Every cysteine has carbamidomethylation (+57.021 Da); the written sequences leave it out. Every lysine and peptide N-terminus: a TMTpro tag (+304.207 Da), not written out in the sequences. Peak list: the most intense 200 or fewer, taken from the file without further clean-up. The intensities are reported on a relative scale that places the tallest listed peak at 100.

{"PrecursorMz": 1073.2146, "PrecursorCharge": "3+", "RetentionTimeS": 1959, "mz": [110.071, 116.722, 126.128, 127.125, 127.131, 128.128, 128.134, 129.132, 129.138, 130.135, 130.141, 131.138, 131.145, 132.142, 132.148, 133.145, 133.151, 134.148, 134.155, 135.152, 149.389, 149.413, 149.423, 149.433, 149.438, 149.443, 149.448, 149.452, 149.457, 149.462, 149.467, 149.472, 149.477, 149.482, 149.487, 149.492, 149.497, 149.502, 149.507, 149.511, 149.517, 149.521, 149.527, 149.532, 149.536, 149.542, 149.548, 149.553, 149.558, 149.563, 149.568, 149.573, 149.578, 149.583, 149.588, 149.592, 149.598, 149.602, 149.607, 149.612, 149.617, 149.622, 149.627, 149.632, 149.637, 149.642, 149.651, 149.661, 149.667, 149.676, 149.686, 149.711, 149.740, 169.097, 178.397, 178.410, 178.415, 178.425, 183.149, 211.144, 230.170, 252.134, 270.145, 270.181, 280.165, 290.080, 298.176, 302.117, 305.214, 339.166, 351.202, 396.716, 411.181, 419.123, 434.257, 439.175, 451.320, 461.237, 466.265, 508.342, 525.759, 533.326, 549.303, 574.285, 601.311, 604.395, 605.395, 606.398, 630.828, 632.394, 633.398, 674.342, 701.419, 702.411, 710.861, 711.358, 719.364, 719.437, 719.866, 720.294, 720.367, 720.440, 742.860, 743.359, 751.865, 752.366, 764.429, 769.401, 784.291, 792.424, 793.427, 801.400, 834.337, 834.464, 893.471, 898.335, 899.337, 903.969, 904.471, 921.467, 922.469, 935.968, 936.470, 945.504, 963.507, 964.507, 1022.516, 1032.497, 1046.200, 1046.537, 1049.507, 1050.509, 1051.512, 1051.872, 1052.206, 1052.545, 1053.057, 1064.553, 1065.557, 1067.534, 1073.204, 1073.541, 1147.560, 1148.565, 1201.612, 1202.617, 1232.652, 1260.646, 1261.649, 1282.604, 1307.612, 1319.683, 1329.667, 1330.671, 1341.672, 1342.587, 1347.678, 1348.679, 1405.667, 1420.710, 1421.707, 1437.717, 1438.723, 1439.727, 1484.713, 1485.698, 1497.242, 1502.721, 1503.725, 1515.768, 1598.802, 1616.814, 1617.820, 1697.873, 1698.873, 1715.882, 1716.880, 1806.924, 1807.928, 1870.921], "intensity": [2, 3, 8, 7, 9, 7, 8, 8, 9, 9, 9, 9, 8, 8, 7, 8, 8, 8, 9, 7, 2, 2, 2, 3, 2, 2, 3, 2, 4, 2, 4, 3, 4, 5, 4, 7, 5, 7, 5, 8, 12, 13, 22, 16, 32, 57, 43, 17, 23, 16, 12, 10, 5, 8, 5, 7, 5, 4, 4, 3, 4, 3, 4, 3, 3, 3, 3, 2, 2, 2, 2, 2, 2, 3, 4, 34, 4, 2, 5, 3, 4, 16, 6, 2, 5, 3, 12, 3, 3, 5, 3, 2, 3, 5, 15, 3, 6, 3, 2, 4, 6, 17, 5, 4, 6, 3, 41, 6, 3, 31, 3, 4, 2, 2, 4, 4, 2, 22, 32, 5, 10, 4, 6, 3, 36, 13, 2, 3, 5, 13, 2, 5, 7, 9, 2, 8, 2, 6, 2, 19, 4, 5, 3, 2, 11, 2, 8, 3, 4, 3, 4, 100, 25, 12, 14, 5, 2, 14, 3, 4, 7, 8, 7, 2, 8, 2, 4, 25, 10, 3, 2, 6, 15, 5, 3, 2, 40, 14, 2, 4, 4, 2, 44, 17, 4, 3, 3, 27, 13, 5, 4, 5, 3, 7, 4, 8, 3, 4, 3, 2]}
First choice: EVVCEEPLSPATVPGM[+15.9949]HTEDNPGK 0.75; or EVVCEEPLSPATVP[+15.9949]GMHTEDNPGK 0.15
Source protein: Interferon gamma receptor 1 (IFNGR1, P15260)
Location: 319-342
Labelled peaks, taking the likeliest candidate:
immonium H 110.071
tag reporter 126.128
tag reporter 127.125
tag reporter 127.131
tag reporter 128.128
tag reporter 128.134
tag reporter 129.132
tag reporter 129.138
tag reporter 130.135
tag reporter 130.141
tag reporter 131.138
tag reporter 131.145
tag reporter 132.142
tag reporter 132.148
tag reporter 133.145
tag reporter 133.151
tag reporter 134.148
tag reporter 134.155
tag reporter 135.152
internal PA 169.097
internal PL-CO 183.149
internal PL 211.144
internal PAT-H2O 252.134
internal PAT 270.145
internal PLS-H2O 280.165
internal CE 290.080
internal PLS 298.176
internal PGM[+15.9949] 302.117
tag ion 305.214
internal CEE 419.123
b1 434.257
internal PGM[+15.9949]H 439.175
y1 451.320
internal PLSPA 466.265
y2 508.342
b2 533.326
y8 2+ 601.311
a3 604.395
y3 605.395
y3 iso1 606.398
b3 632.394
b3 iso1 633.398
y4-NH3 702.411
y4 719.437
y11-CH4SO 2+ 719.866
y11-CH4SO 2+ iso1 720.367
y11-H2O 2+ 742.860
y11-H2O 2+ iso1 743.359
y11 2+ 751.865
y11 2+ iso1 752.366
a4 764.429
y12-CH4SO 2+ 769.401
b4 792.424
b4 iso1 793.427
y12 2+ 801.400
y5 834.464
a5 893.471
y15-CH4SO 2+ 903.969
y15-CH4SO 2+ iso1 904.471
b5 921.467
b5 iso1 922.469
y15 2+ 935.968
y15 2+ iso1 936.470
y6-H2O 945.504
y6 963.507
y6 iso1 964.507
a6 1022.516
b6-H2O 1032.497
b6 1050.509
b6 iso1 1051.512
p-CH4SO 3+ 1051.872
p-CH4SO 3+ iso1 1052.206
p-CH4SO 3+ iso2 1052.545
y7 1064.553
y7 iso1 1065.557
p-NH3 3+ 1067.534
p 3+ 1073.204
p 3+ iso1 1073.541
b7 1147.560
b7 iso1 1148.565
y8 1201.612
y8 iso1 1202.617
a8 1232.652
b8 1260.646
b8 iso1 1261.649
a9 1319.683
b9-H2O 1329.667
b9-H2O iso1 1330.671
y10-CH4SO 1341.672
b9 1347.678
b9 iso1 1348.679
y10 1405.667
y11-CH4SO 1438.723
y11-CH4SO iso1 1439.727
y11-H2O 1484.713
y11-NH3 1485.698
y11 1502.721
y11 iso1 1503.725
b11 1515.768
b12-H2O 1598.802
b12 1616.814
b12 iso1 1617.820
b13-H2O 1697.873
b13-H2O iso1 1698.873
b13 1715.882
b13 iso1 1716.880
y15-CH4SO 1806.924
y15-CH4SO iso1 1807.928
y15 1870.921

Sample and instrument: The sample was taken from Homo sapiens. Experimental condition: strain: HCT116; material: cell lysate; extract: soluble fraction after 48-58 °C heat gradient; multiplexed treatments: water control, O-acetyl-ADP-ribose, ADP-ribose, nicotinamide, NAD, AMP (1 mM each). Digest: trypsin. Instrument: Orbitrap Fusion Lumos (fragmentation by HCD).